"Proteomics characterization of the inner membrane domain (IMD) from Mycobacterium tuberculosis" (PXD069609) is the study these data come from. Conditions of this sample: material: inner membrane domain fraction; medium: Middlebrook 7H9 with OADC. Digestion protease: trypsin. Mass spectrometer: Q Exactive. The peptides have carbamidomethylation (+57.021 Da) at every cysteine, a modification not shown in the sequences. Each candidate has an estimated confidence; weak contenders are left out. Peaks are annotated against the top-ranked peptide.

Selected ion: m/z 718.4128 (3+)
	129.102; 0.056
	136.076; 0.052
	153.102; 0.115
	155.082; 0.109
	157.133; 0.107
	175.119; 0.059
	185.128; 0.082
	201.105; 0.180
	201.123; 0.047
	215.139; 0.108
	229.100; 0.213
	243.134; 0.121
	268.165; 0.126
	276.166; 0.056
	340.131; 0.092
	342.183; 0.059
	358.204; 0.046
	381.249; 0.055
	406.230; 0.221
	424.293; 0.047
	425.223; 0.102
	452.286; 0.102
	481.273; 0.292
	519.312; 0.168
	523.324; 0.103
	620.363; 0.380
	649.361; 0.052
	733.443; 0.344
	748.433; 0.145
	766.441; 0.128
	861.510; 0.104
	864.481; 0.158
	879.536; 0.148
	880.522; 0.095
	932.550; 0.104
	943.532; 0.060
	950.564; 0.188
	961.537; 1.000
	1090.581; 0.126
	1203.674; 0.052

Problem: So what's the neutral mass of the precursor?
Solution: With 1.00728 as the proton mass, (m/z − 1.00728) × 3 = 2152.217 Da.

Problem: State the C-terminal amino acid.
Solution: Lysine, symbol K.

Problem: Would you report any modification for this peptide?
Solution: Nope.

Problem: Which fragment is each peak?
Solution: {"y(4)": 406.230, "y(5)": 519.312, "y(6)": 620.363, "y(7)": 733.443, "y(8)": 864.481, "y(9)": 961.537, "y(9)^2+": 481.273, "y(10)": 1090.581, "y(11)": 1203.674, "y(19)^2+": 943.532, "b(2)": 155.082, "b(3)": 268.165, "b(4)": 381.249, "b(5)": 452.286, "b(6)": 523.324, "b(9)": 766.441, "b(10)": 879.536, "b(11)": 950.564, "y(1)-H2O": 129.102, "b(8)-H2O": 649.361, "b(9)-H2O": 748.433, "b(10)-H2O": 861.510, "b(11)-H2O": 932.550, "a(5)": 424.293, "internal LA-CO": 157.133, "internal LA": 185.128, "internal PM-CO": 201.105, "internal LT": 215.139, "internal PM": 229.100, "internal IE": 243.134, "internal PML": 342.183}

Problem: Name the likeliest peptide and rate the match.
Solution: GPLLAAGSVLAIEPMLTLGTTK (confidence 99%)

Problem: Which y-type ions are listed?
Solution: y4, y5, y6, y7, y8, y9, y10, y11 and y19.

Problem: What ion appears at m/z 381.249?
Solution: Peak at m/z 381.249, assigned b(4): the first 4 residues (GPLL), charge 1+.

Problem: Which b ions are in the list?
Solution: b2, b3, b4, b5, b6, b9, b10 and b11.

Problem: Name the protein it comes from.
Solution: Methionine aminopeptidase 1 (map-1, P9WK21), residues 207 to 228.